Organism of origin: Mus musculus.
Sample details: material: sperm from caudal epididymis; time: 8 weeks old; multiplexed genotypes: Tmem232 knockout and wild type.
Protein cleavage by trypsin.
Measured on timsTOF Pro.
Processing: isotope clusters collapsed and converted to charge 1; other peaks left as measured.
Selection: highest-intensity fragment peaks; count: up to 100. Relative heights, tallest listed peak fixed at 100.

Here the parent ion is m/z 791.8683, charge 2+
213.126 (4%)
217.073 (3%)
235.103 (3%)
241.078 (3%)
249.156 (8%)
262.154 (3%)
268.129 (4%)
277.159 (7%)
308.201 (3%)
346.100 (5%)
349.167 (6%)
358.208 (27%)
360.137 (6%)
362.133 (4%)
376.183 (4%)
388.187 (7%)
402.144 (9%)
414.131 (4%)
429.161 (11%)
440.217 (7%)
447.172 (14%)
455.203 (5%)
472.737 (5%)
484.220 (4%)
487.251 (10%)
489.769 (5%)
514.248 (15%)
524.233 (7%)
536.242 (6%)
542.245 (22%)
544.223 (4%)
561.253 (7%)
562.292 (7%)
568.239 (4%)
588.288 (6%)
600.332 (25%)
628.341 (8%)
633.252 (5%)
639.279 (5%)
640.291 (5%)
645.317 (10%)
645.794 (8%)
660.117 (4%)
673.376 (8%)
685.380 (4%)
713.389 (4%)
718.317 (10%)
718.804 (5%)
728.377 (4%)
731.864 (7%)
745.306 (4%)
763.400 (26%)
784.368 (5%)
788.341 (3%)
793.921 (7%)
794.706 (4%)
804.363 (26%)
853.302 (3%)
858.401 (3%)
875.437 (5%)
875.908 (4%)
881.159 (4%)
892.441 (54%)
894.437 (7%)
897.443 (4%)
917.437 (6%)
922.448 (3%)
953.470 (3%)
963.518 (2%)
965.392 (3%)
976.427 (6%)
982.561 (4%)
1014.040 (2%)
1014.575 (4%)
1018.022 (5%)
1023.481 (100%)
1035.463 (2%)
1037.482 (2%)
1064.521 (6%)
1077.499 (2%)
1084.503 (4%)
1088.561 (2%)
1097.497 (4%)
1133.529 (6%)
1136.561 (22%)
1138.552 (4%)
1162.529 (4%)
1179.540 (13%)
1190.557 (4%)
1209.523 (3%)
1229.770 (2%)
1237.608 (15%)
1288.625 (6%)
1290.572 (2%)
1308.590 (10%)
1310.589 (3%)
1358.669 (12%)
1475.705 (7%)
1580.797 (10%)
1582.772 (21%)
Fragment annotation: y3 +NPK (358.208); y4 +E (487.251); y5 +L (600.332); y6 +Y (763.400); y7 +E (892.441); y8 +M (1023.481); y9 +L (1136.561); y10 +T (1237.608); b4 (447.172); b4-H2O (429.161); b5-H2O (542.245); b8-H2O (965.392); int EET (360.137)
Proposed peptides:
- SEETLMEYLENPK, 99%
Modifications: none | Molecular formula: C68H107N15O26S | Theoretical neutral mass: 1581.7232 Da | Error: -0.8 ppm | Backbone bonds with an ion: 8 of 12 | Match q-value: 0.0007 | Taxon: Mus musculus | Measured neutral mass: 1581.722 Da | Order taken from the database: S1-E3, N11-K13